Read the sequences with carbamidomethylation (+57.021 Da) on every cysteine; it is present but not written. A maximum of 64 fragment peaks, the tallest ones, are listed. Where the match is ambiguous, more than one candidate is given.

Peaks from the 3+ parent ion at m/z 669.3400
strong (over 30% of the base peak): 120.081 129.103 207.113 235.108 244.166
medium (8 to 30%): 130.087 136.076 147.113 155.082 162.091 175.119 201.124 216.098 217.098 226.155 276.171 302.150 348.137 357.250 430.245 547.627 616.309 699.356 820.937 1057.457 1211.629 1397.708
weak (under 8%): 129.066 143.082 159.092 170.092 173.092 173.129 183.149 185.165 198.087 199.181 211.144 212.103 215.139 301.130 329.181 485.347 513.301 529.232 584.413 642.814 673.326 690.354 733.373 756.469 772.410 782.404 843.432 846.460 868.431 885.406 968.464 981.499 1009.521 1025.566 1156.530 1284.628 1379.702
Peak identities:
- y1 +K, 147.113
- y2 +P, 244.166
- y3 +L, 357.250
- y4 +K, 485.347
- y5 +V, 584.413
- y7 +GD, 756.469
- y10 +GPD, 1025.566
- y12 +GE, 1211.629
- y15++ +GFK, 772.410
- y16++ +P, 820.937
- y16+++, 547.627
- b2 +FS, 235.108
- y1-H2O, 129.103
- y1-NH3, 130.087
- y2-H2O, 226.155
- b2-H2O, 217.098
- b3-H2O, 348.137
- a2, 207.113
- internal-PG, 155.082
- internal-LP-CO, 183.149
- internal-LP, 211.144
- internal-FK, 276.171
- internal-PGF, 302.150
- internal-PGFK, 430.245
- internal-PGFKGE, 616.309
- imm. F, 120.081
Possible peptides:
  FSMPGFKGEGPDGDVKLPK	confident, 99%
Formula: C91H140N22O27S
Error: +0.1 ppm
Intensity explained: 69%
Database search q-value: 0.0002
Order taken from the database: F1-S2, G5-K7, G8-E9, G10-D12, G13-D14

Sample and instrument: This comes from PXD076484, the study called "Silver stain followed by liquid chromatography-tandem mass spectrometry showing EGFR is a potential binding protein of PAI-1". Sampled organism(s): Homo sapiens. The sample: strain: Panc-1; material: pancreatic ductal adenocarcinoma cells; treatment: pull-down with bait Flag-PAI-1; extract: anti-Flag immunoprecipitate. Digestion protease: trypsin. Tandem mass spectra were obtained on Q Exactive Plus by means of HCD fragmentation.